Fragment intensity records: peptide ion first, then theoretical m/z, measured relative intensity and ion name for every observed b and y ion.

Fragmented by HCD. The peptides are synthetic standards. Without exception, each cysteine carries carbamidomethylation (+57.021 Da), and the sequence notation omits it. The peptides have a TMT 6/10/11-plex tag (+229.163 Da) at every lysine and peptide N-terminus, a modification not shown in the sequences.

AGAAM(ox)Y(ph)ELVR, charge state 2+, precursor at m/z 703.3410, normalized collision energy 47
175.119 (100%) y1
274.187 (18%) y2
301.207 (27%) b1
358.229 (26%) b2
387.271 (20%) y3
429.266 (43%) b3
500.303 (50%) b4
516.314 (5%) y4
647.338 (7%) b5
759.344 (6%) y5

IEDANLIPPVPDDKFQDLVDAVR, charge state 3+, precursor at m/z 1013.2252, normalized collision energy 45
175.119 (23%) y1
274.187 (2%) y2
343.254 (18%) b1
345.224 (41%) y3
460.251 (4%) y4
472.297 (15%) b2
559.320 (2%) y5
587.324 (62%) b3
658.361 (35%) b4
672.404 (26%) y6
710.411 (3%) y10^2
767.925 (2%) y11^2
772.404 (100%) b5
787.431 (3%) y7
873.965 (2%) y13^2
885.488 (29%) b6
915.489 (2%) y8
998.572 (5%) b7
1062.558 (3%) y9
1190.657 (2%) y19^2
1419.816 (4%) y10
1534.843 (3%) y11
1746.922 (2%) y13

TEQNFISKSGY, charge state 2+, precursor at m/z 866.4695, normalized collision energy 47
182.081 (2%) y1
239.103 (2%) y2
331.218 (63%) b1
442.258 (7%) y6^2
460.260 (96%) b2
588.319 (75%) b3
683.393 (9%) y4
701.364 (7%) y10^2
702.362 (100%) b4
770.425 (16%) y5
849.430 (32%) b5
883.509 (4%) y6
962.514 (6%) b6
1049.547 (2%) b7